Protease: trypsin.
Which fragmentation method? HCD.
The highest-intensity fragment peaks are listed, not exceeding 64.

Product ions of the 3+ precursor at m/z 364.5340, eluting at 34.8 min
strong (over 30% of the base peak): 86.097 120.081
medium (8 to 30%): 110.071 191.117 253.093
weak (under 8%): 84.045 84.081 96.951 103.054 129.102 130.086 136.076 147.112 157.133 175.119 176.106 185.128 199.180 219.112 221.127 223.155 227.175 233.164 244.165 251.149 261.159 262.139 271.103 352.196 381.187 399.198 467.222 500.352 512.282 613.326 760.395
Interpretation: FLAFTLHDK
Confidence: secure
Alternatives: none close
PTMs: none | Theoretical neutral mass: 1090.5811 Da | Precursor mass error: -0.9 ppm | Explained intensity: 92% | Measured neutral mass: 1090.580 Da | Residues whose order the peaks leave open: F1-L2
Peak labels: y1 +K = 147.112, y2 +D = 262.139, y3 +H = 399.198, y4 +L = 512.282, y5 +T = 613.326, y6 +F = 760.395, b2 +FL = 261.159, y1-H2O = 129.102, y1-NH3 = 130.086, y3-H2O = 381.187, a2 = 233.164, internal-LA-CO = 157.133, internal-LA = 185.128, internal-AF-CO = 191.117, internal-AF = 219.112, internal-LH-CO = 223.155, internal-LH = 251.149, internal-HD = 253.093, internal-TLH = 352.196, internal-TLHD = 467.222, K-NH3 immonium = 84.081, L/I immonium = 86.097, H immonium = 110.071, F immonium = 120.081